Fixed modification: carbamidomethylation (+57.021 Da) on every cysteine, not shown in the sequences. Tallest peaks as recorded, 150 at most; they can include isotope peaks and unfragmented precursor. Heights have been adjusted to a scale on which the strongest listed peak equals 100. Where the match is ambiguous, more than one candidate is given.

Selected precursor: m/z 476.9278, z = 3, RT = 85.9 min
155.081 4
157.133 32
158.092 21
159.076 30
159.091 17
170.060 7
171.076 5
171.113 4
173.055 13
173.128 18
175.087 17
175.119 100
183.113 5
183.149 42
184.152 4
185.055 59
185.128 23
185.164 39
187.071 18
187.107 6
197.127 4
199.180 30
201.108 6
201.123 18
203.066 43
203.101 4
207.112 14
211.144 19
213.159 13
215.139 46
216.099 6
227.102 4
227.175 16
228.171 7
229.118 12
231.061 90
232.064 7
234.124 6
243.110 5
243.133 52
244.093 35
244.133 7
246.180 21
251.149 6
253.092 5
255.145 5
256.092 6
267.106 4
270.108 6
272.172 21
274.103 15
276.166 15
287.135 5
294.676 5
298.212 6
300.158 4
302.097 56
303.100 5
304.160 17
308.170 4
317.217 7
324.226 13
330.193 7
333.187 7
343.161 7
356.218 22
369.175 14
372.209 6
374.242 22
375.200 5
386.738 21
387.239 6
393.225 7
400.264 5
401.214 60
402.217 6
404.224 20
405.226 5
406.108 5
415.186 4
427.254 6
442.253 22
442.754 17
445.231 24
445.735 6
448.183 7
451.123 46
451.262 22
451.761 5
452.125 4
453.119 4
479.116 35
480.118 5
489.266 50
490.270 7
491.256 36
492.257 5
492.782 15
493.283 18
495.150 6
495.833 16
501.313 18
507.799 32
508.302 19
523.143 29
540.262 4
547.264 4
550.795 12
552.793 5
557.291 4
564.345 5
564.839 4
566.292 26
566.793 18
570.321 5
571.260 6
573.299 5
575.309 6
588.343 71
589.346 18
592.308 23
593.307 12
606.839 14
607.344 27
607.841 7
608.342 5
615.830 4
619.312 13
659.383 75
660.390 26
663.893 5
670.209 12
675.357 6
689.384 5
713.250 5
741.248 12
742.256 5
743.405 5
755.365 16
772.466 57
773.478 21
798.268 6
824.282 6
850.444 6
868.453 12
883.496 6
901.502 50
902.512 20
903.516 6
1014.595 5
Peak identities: 158.092 = y(1)-NH3, 175.119 = y(1), 203.066 = a(2), 231.061 = b(2), 232.064 = b(2) M+1, 255.145 = y(2)-NH3, 272.172 = y(2), 274.103 = a(3), 294.676 = y(5)^2, 298.212 = internal ALI, 302.097 = b(3), 303.100 = b(3) M+1, 330.193 = y(6)^2, 356.218 = internal LIE, 386.738 = y(7)^2, 387.239 = y(7)^2 M+1, 400.264 = y(3), 415.186 = b(4), 427.254 = internal ALIE, 442.253 = y(8)-H2O^2, 442.754 = y(8)-H2O^2 M+1, 451.262 = y(8)^2, 451.761 = y(8)^2 M+1, 501.313 = y(4), 507.799 = y(9)^2, 508.302 = y(9)^2 M+1, 564.345 = y(10)^2, 588.343 = y(5), 589.346 = y(5) M+1, 619.312 = b(12)-NH3^2, 659.383 = y(6), 660.390 = y(6) M+1, 772.466 = y(7), 883.496 = y(8)-H2O, 901.502 = y(8), 902.512 = y(8) M+1, 903.516 = y(8) M+2, 1014.595 = y(9)
Peptide: DDALIELASTKPR, probability 99%
PTMs: none
Calculated mass: 1427.7620 Da
Error: -0.3 ppm
Explained intensity: 38%
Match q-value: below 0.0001
Taxon: Ruegeria pomeroyi
Residues the ladder does not order: none
Apparently also in the isolation window: DAYPILYTSATGR [z=3] - 187.071 = b(2), 333.187 = y(3), 404.224 = y(4), 491.256 = y(5), 592.308 = y(6), 755.365 = y(7), 868.453 = y(8)

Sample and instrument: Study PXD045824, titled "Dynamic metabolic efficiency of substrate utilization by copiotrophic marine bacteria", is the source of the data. Species listed for the study: Alteromonas macleodii and Ruegeria pomeroyi DSS-3. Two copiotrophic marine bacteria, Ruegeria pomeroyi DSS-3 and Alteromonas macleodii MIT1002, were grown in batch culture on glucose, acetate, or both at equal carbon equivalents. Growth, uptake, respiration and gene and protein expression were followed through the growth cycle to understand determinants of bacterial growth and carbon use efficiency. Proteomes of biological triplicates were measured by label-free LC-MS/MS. Conditions of this sample: strain: DSS-3; material: cells; medium: acetate. Digestion was done with trypsin. For these measurements the instrument was Orbitrap Fusion.